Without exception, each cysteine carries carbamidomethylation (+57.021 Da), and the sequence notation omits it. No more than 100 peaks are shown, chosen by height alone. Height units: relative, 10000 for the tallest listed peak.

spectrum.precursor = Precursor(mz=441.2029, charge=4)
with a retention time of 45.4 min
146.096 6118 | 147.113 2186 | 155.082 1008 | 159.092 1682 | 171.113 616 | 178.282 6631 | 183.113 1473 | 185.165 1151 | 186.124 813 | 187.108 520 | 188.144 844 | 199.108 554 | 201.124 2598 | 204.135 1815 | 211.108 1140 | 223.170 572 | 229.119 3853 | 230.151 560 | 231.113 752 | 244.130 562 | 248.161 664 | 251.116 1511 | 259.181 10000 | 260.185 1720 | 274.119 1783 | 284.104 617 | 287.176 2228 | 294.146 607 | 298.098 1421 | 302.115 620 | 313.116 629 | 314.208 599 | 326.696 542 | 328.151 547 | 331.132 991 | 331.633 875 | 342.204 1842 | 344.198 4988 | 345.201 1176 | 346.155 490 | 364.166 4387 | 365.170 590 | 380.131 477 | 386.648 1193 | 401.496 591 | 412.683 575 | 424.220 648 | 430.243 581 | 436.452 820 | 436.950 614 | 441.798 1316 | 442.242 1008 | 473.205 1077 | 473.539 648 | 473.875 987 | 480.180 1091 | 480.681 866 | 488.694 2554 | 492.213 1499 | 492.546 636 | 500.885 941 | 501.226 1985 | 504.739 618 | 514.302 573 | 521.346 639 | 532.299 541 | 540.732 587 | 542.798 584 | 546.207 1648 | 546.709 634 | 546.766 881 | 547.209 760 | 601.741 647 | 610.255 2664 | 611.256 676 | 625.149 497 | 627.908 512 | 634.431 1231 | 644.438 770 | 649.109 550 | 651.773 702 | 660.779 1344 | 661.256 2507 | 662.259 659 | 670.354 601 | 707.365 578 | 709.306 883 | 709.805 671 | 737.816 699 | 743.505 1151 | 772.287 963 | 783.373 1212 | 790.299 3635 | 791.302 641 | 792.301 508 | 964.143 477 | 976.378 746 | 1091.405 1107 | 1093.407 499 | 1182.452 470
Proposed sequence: IFGPQKDWECHCGK
Assignment confidence: high
Monoisotopic mass: 1760.7763 Da
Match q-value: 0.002
Observed mass: 1760.782 Da
Fragment assignments: 147.113 [y1 +K] | 204.135 [y2 +G] | 364.166 [y3 +C] | 501.226 [y4 +H] | 251.116 [y4²⁺] | 661.256 [y5 +C] | 331.132 [y5²⁺] | 790.299 [y6 +E] | 976.378 [y7 +W] | 488.694 [y7²⁺] | 1091.405 [y8 +D] | 546.207 [y8²⁺] | 610.255 [y9²⁺ +K] | 186.124 [y2-H2O] | 187.108 [y2-NH3] | 346.155 [y3-H2O] | 772.287 [y6-H2O] | 386.648 [y6-H2O²⁺] | 480.180 [y7-NH3²⁺] | 601.741 [y9-NH3²⁺] | 159.092 [imm. W] | 331.633 [y5²⁺ iso1] | 365.170 [y3 iso1] | 480.681 [y7-NH3²⁺ iso1] | 546.709 [y8²⁺ iso1] | 547.209 [y8²⁺ iso2] | 662.259 [y5 iso1] | 791.302 [y6 iso1] | 792.301 [y6 iso2]

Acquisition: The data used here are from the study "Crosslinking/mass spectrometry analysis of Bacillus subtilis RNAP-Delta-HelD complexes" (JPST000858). Sample conditions: organism: Bacillus subtilis; material: purified RNA polymerase complex; genotype: RNAP from helD and rpoE (delta) deletion strain; treatment: delta added; extract: SEC-enriched crosslinked peptides; fraction: SEC fraction 10. Digestion was done with trypsin. The data come from Orbitrap Fusion Lumos.